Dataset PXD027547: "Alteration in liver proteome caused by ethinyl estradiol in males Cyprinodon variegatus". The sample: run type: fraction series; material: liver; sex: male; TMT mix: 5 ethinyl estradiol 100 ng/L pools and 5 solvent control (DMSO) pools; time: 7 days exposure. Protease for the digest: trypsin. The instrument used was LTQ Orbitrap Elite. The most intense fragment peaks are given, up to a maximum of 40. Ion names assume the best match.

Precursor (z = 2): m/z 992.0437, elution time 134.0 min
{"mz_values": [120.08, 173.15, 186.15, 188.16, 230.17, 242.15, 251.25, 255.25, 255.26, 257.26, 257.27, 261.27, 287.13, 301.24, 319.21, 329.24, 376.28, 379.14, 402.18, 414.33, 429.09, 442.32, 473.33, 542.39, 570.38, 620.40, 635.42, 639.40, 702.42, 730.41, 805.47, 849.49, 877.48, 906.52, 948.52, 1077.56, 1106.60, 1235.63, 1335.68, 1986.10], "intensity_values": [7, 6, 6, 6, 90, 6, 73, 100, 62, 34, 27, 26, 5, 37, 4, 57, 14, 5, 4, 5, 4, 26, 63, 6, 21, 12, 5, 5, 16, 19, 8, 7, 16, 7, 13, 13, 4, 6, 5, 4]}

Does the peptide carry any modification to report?
Yes, namely a TMT 6/10/11-plex tag on the N-terminus, carbamidomethylation on C4 and a TMT 6/10/11-plex tag on K13.

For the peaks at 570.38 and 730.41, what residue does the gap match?
A residue mass of 160.03, that of cysteine (C) with carbamidomethylation, matches the observed gap of 160.03.

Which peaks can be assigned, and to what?
120.08 is immonium F | 230.17 is cleaved tag | 242.15 is internal-IQ | 287.13 is internal-TGQ | 301.24 is a1 | 329.24 is b1 | 376.28 is y1 | 379.14 is internal-C(cam)FA | 402.18 is internal-IQC(cam) | 414.33 is a2 | 442.32 is b2 | 473.33 is y2 | 542.39 is a3 | 570.38 is b3 | 620.40 is y3 | 702.42 is a4 | 730.41 is b4 | 805.47 is y5 | 849.49 is a5 | 877.48 is b5 | 906.52 is y6 | 948.52 is b6 | 1077.56 is b7 | 1106.60 is y8 | 1235.63 is b9

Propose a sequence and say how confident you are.
1) (tmt)-VIQC(cam)FAETGQFPK(tmt): confident, 99%

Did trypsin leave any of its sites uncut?
Zero.